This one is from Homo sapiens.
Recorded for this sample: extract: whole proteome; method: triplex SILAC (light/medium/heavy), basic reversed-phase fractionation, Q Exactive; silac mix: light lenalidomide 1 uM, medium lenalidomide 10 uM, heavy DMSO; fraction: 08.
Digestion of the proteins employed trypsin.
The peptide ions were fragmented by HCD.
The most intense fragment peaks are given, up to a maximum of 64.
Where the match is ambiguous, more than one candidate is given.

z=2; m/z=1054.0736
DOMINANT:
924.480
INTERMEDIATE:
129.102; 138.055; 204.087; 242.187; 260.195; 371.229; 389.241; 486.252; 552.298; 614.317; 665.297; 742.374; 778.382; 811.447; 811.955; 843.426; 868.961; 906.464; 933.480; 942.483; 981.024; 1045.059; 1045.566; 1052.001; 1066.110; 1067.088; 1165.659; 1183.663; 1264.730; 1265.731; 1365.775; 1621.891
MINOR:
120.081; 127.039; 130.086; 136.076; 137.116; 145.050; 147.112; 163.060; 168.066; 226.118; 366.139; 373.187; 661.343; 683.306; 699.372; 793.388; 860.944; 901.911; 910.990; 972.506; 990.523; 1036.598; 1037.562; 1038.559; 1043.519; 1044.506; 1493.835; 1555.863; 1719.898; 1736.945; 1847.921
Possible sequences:
1. LKEDQQTVLKPQFYEIK - 99%
PTMs: none; Molecular formula: C97H155N23O29; Calculated mass: 2106.1361 Da; Precursor mass error: -1.6 ppm; Bonds covered: 13 of 16; From protein: Nucleolar protein 10 (NOL10, Q9BSC4); Residues whose order the peaks leave open: L1-K2, L9-K10, P11-Q12
Annotated peaks: immonium F 120.08, y1-H2O 129.10, y1-NH3 130.09, immonium Y 136.08, y1 147.11, int(PQ) 226.12, b2 242.19, y2 260.20, b3 371.23, int(PQF) 373.19, y3 389.24, b4 486.25, y4 552.30, b5 614.32, int(PQFYE) 665.30, y5 699.37, b6 742.37, y13^2 811.45, y13^2+i 811.96, b7 843.43, y14^2 868.96, y7-H2O 906.46, y7 924.48, y15^2 933.48, b8 942.48, b16-NH3^2 972.51, b16^2 981.02, b9-H2O 1037.56, b9-NH3 1038.56, precursor-H2O^2 1045.06, precursor-NH3^2 1045.57, y9 1165.66, b10 1183.66, y10 1264.73, y10+i 1265.73, y11 1365.78, y12 1493.84, b13 1555.86, y13 1621.89, y14-NH3 1719.90, y14 1736.95, b15 1847.92